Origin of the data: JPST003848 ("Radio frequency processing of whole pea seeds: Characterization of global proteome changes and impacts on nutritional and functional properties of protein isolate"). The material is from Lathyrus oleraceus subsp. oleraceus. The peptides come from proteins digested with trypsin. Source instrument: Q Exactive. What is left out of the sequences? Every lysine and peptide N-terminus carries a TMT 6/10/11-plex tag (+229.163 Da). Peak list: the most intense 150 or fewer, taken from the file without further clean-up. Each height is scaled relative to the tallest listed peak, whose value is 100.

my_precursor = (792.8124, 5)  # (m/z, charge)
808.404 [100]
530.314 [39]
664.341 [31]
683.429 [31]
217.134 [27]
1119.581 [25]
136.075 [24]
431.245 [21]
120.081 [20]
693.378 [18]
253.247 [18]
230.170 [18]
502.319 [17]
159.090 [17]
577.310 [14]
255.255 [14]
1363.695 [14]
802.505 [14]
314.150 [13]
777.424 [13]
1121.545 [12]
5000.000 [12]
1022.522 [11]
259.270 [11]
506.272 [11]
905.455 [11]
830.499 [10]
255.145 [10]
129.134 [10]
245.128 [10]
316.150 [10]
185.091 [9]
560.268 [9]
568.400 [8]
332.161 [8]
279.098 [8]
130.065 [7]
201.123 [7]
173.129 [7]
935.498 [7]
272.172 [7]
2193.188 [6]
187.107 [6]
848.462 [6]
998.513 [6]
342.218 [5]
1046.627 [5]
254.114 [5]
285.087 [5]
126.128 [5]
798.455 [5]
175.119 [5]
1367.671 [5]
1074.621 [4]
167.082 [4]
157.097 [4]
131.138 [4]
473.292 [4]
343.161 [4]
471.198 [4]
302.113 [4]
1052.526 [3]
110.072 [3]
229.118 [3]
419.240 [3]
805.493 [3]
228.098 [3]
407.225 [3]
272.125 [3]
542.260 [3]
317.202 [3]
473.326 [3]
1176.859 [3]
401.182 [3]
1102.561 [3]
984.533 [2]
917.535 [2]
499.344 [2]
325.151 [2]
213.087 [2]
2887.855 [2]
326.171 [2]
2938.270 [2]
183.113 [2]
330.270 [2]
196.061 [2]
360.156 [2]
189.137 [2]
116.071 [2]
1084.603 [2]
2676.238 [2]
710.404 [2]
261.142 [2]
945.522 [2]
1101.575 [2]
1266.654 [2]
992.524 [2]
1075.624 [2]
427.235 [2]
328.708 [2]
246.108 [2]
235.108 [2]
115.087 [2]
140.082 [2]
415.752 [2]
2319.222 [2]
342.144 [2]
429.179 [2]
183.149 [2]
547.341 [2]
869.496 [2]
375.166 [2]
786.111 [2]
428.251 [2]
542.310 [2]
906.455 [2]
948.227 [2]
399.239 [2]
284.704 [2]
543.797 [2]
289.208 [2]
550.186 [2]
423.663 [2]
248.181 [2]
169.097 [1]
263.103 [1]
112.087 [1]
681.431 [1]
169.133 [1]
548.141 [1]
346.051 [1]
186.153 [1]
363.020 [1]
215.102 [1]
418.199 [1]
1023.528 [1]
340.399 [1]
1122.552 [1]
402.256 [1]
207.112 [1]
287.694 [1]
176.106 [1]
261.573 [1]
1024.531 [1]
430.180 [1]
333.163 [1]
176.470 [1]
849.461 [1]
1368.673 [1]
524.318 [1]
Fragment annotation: 112.087 is R-NH3 immonium, 120.081 is F immonium, 126.128 is reporter, 129.134 is reporter, 131.138 is reporter, 136.075 is Y immonium, 157.097 is internal PS-CO, 159.090 is W immonium, 167.082 is internal PS-H2O, 173.129 is internal SL-CO, 175.119 is y1+, 183.113 is internal SL-H2O, 185.091 is internal PS, 187.107 is internal DV-CO, 201.123 is internal SL, 207.112 is internal FS-CO, 213.087 is internal DP, 215.102 is internal DV, 228.098 is internal SSA-H2O, 229.118 is internal LD, 230.170 is cleaved tag, 235.108 is internal FS, 245.128 is y4-NH3++, 246.108 is internal SSA, 254.114 is internal PSS-H2O, 255.145 is y2-NH3+, 263.103 is internal DF, 272.125 is internal PSS, 272.172 is y2+, 279.098 is internal YD, 289.208 is a1+, 302.113 is internal WD, 314.150 is internal PFS-H2O, 316.150 is internal SLD, 317.202 is b1+, 326.171 is internal DPL, 332.161 is internal PFS, 333.163 is internal PFS isotope, 343.161 is internal PSSA, 360.156 is internal DPF, 401.182 is internal DVW, 419.240 is y3+, 431.245 is b2+, 473.292 is internal KD, 502.319 is a3+, 506.272 is y4+, 530.314 is b3+, 560.268 is internal PFSLD, 568.400 is internal PLK, 577.310 is y5+, 664.341 is y6+, 683.429 is internal DPLK, 693.378 is b4+, 777.424 is y7+, 808.404 is b5+, 830.499 is internal PLKDF, 848.462 is y8+, 849.461 is y8+ isotope, 905.455 is b6+, 906.455 is b6+ isotope, 935.498 is y9+, 1022.522 is y10+, 1023.528 is y10+ isotope, 1024.531 is a7+, 1052.526 is b7+, 1101.575 is y11-H2O+, 1102.561 is y11-NH3+, 1119.581 is y11+, 1121.545 is b8-H2O+, 1122.552 is b8-H2O+ isotope, 1266.654 is y12+, 1363.695 is y13+, 1367.671 is b10+, 1368.673 is b10+ isotope, 2193.188 is y18+
Best hit: SNVYDPFSLDVWDPLKDFPFPSSALSASFPR, 99%
Modifications: only the fixed ones; Formula: C181[13C]8H273N39[15N]2O52; Calculated mass: 3959.0187 Da; Mass error: +1.7 ppm; Cleavages seen: 22 of 30; Protein: Heat shock protein (KIW84_072960, Q8H1A6); Residues: 13-43; Organism: Pisum sativum; Neutral mass: 3959.026 Da; Stretches of unproven order: S8-D10, V11-D13, P14-F18